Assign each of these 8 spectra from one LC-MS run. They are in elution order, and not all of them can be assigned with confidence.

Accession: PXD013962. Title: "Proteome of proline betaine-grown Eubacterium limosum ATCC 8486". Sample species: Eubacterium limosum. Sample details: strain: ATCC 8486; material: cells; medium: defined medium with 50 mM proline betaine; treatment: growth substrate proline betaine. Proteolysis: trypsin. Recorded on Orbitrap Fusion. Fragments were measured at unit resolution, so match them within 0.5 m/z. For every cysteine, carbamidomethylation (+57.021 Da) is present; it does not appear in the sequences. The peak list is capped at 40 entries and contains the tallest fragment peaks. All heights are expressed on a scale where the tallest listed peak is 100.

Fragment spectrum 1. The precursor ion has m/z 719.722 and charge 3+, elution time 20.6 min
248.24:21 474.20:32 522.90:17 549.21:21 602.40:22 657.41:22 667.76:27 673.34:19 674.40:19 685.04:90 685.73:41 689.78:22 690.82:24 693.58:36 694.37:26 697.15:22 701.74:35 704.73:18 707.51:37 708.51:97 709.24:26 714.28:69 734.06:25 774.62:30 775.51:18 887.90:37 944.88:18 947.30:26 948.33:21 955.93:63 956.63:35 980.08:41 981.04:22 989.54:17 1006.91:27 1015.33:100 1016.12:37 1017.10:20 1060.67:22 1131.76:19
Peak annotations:
  248.24 y(2)
  474.20 y(4)
  602.40 y(5)
  673.34 y(6)
  774.62 y(7)
  989.54 y(9)
  1060.67 y(10)
  1131.76 y(11)
  887.90 y(18)(2+)
  1015.33 y(21)(2+)
  549.21 b(12)(2+)
  955.93 b(20)(2+)
  734.06 b(16)-H2O(2+)
  775.51 y(7)+i
Call: KAAILN[Deamidated]SANAAAANTTAKPETK
Assignment confidence: more likely than not
Other possibilities: KAAILNSAN[Deamidated]AAAANTTAKPETK - less likely
Too few site-determining ions to place the modification firmly.
Species: Eubacterium limosum

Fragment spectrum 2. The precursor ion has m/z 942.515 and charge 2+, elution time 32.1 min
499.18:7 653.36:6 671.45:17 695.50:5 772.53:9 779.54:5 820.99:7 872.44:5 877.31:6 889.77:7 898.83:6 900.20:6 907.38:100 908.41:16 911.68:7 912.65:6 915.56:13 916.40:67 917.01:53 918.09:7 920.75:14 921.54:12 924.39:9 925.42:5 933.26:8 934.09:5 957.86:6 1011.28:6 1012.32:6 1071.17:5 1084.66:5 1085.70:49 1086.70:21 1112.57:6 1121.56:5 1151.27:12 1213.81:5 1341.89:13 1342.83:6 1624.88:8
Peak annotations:
  772.53 y(7)
  1085.70 y(10)
  1213.81 y(11)
  1341.89 y(13)
  820.99 y(16)(2+)
  1112.57 b(11)
  1624.88 b(16)
  653.36 b(7)-H2O
  1084.66 a(11)
  671.45 y(6) or b(7)
  1086.70 y(10)+i
  1342.83 y(13)+i
Call: GWLAN[Deamidated]GAKPTDTVQALLK
Assignment confidence: highly likely
Explained intensity: 27%
Species: Eubacterium limosum
Order not fixed by the main ion series: G1-W2, L3-N5, G6-A7, P9-D11, T12-L16, L17-K18

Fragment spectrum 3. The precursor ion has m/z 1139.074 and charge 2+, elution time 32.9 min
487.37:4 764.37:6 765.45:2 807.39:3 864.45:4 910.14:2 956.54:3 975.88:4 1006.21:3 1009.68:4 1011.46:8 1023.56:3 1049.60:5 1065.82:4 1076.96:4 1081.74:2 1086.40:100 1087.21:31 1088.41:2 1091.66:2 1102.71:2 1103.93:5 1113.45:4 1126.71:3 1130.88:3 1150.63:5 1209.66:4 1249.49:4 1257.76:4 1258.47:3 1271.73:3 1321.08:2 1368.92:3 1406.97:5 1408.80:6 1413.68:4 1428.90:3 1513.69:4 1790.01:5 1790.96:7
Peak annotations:
  487.37 y(4)
  764.37 y(6)
  1049.60 y(8)
  1150.63 y(9)
  956.54 b(9)
  1126.71 b(11)
  1413.68 b(13)
  1790.01 b(16)
  1023.56 y(18)-H2O(2+)
  1009.68 b(10)-H2O
  1209.66 b(12)-H2O
  765.45 y(6)+i
  1790.96 b(16)+i
Call: VIDFLSGHSAVTWVNYPDQK picked at isotope +1
Assignment confidence: highly likely
Explained intensity: 20%
Order not fixed by the main ion series: V1-S9, A10-V11, N15-Y16, P17-K20

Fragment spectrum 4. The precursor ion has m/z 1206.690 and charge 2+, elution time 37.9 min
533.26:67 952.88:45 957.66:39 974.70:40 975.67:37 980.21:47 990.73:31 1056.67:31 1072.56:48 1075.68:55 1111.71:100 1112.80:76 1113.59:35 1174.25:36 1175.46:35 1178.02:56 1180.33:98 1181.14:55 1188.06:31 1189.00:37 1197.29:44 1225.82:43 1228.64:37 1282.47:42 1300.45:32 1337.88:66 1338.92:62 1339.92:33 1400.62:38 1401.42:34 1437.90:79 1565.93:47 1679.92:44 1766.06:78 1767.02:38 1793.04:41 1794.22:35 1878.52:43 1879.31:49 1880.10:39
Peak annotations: none
Call: unidentified

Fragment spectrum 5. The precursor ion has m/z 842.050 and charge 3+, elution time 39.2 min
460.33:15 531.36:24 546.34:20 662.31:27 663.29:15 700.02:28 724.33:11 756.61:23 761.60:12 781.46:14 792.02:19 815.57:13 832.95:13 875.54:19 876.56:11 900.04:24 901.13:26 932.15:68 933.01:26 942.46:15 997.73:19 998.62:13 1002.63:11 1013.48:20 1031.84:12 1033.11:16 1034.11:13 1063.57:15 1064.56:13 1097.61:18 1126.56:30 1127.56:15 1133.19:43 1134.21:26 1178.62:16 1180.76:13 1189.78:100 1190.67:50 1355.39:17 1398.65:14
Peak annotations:
  460.33 y(4)
  531.36 y(5)
  662.31 y(6)
  761.60 y(7)
  875.54 y(8)
  1063.57 y(10)
  1178.62 y(11)
  1398.65 y(13)
  700.02 y(13)(2+)
  756.61 y(14)(2+)
  792.02 y(15)(2+)
  901.13 y(17)(2+)
  724.33 b(7)
  942.46 b(9)
  1013.48 b(10)
  1126.56 b(11)
  932.15 b(18)(2+)
  997.73 b(19)(2+)
  1033.11 b(20)(2+)
  1097.61 b(21)(2+)
  1133.19 b(22)(2+)
  1189.78 b(23)(2+)
  663.29 y(6)+i
  876.56 y(8)+i
  1064.56 y(10)+i
  1127.56 b(11)+i
Call: YSEAAN[Deamidated]SFAALGYDGMNVMAEAIK
Assignment confidence: highly likely
Explained intensity: 70%
Order not fixed by the main ion series: Y1-S7, F8-A9, G12-Y13, G15-M16

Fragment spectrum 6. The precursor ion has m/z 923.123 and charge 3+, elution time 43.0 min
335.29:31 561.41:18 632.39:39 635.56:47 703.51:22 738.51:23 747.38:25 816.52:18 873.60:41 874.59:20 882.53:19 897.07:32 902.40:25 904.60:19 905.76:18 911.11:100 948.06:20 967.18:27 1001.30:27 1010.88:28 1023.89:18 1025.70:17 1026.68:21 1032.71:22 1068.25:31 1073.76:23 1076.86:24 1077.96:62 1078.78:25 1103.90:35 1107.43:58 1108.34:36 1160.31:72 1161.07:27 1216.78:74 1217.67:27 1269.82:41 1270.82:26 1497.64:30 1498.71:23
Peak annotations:
  335.29 y(3)
  561.41 y(5)
  632.39 y(6)
  703.51 y(7)
  816.52 y(8)
  873.60 y(9)
  1073.76 y(11)
  1269.82 y(13)
  635.56 y(13)(2+)
  1010.88 y(21)(2+)
  747.38 b(6)
  1107.43 b(10)
  1497.64 b(14)
  897.07 b(17)(2+)
  1032.71 b(20)(2+)
  1068.25 b(21)(2+)
  1103.90 b(22)(2+)
  1160.31 b(23)(2+)
  1216.78 b(24)(2+)
  967.18 y(20)(2+) or b(19)-H2O(2+)
  874.59 y(9)+i
  1108.34 b(10)+i
  1270.82 y(13)+i
  1498.71 b(14)+i
Call: ASDYFYSDGTSMATPVVTGIAALLSTK picked at isotope +1
Assignment confidence: highly likely
Explained intensity: 63%
Order not fixed by the main ion series: A1-Y6, S7-T10, S11-T14, P15-V16, S25-K27

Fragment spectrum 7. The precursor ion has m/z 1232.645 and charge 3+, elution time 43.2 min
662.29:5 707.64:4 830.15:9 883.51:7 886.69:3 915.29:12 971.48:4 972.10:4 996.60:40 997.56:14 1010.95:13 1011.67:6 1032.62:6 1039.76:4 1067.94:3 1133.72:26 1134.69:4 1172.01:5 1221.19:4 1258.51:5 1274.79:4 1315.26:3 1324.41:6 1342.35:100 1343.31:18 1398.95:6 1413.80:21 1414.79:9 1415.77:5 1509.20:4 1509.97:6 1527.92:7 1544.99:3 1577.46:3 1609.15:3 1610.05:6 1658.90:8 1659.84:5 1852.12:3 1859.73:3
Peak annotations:
  662.29 y(6)
  1032.62 y(10)
  1413.80 y(14)
  707.64 y(14)(2+)
  1658.90 y(17)
  830.15 y(17)(2+)
  886.69 y(18)(2+)
  915.29 y(19)(2+)
  971.48 y(20)(2+)
  1172.01 y(23)(2+)
  883.51 b(8)
  996.60 b(9)
  997.56 b(9)+i
  1414.79 y(14)+i
  1659.84 y(17)+i
Call: VAELIVEEIP[Oxidation]NGACLQLGIGGMPNAVGSLIAESDLK picked at isotope +2
Assignment confidence: about even
Other possibilities: VAELIVEEIPNGACLQLGIGGM[Oxidation]PNAVGSLIAESDLK picked at isotope +2 - less likely; VAELIVEEIPN[Deamidated]GACLQLGIGGM[Oxidation]PNAVGSLIAESDLK picked at isotope +1 - less likely

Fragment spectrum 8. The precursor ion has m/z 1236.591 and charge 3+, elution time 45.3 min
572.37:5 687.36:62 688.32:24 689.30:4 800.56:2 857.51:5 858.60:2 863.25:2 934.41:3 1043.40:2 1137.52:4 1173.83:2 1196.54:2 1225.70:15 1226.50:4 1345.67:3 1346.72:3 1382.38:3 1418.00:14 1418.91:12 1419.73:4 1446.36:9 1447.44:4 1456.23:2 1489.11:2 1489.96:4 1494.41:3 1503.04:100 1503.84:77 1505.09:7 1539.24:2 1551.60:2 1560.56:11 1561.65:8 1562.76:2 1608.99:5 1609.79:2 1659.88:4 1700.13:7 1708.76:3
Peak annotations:
  687.36 y(6)
  800.56 y(7)
  857.51 y(8)
  1345.67 b(12)
  688.32 y(6)+i
  858.60 y(8)+i
  1346.72 b(12)+i
Call: MDVLLPLFDDADPTWELVAM[Oxidation]TCDNAGIPNTVEK picked at isotope +1
Assignment confidence: about even
Other possibilities: MDVLLPLFDDADPTWELVAM[Oxidation]TCDN[Deamidated]AGIPNTVEK - less likely; M[Oxidation]DVLLPLFDDADPTWELVAMTCDNAGIPNTVEK picked at isotope +1 - less likely